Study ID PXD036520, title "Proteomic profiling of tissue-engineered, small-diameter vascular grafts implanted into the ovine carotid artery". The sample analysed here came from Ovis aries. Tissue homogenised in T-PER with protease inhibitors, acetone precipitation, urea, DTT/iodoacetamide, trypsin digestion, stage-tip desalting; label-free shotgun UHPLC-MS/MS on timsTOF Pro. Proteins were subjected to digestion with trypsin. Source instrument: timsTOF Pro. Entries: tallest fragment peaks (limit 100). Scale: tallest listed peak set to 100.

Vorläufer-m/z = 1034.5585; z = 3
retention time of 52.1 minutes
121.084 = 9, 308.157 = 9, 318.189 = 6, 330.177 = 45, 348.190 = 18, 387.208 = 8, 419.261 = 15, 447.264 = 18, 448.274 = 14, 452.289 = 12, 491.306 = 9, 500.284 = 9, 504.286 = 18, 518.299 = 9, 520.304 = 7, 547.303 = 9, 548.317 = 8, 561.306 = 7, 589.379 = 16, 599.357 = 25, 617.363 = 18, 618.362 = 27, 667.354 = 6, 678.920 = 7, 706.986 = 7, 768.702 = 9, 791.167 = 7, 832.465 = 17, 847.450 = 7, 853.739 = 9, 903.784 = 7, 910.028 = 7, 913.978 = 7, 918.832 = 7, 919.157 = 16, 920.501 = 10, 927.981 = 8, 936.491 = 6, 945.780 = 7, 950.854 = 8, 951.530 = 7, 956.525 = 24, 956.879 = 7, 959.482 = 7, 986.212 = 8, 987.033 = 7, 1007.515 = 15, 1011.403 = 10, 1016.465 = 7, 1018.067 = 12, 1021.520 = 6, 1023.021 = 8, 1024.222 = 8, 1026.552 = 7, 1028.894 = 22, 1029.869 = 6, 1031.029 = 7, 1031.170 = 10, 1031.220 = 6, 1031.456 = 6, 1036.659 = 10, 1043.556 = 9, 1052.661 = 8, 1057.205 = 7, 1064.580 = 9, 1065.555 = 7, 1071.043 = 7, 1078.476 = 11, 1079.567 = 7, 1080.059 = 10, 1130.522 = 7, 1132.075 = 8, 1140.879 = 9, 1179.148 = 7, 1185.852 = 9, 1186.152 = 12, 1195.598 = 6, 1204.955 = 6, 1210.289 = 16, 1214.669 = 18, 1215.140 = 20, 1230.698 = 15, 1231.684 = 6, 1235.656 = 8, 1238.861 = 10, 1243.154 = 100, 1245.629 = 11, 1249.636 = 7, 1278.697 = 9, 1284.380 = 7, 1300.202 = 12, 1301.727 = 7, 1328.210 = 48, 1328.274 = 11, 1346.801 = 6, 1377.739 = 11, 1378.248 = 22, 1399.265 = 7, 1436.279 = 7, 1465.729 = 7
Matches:
- FSLVGIGGQDLNEGNRTLTLALVWQLMR [0.90]
Calculated monoisotopic mass: 3100.6492 Da
Bonds covered: 11 of 27
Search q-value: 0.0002
Order not shown by the fragments: F1-S2, Q9-D10, L11-L18, T19-L20, A21-L22, V23-W24, Q25-R28
Matched peaks: 547.303 (y4+); 832.465 (y6+); 1230.698 (y10+); 1064.580 (y18++); 1186.152 (y20++); 1243.154 (y22++); 1328.210 (y24++); 1377.739 (y25++); 918.832 (y25+++); 956.525 (y26+++); 348.190 (b3+); 447.264 (b4+); 504.286 (b5+); 617.363 (b6+); 936.491 (b18++); 1043.556 (b20++); 500.284 (y8-NH3++); 330.177 (b3-H2O+); 599.357 (b6-H2O+); 927.981 (b18-NH3++); 1028.894 (p-NH3+++); 1378.248 (y25++ isotope)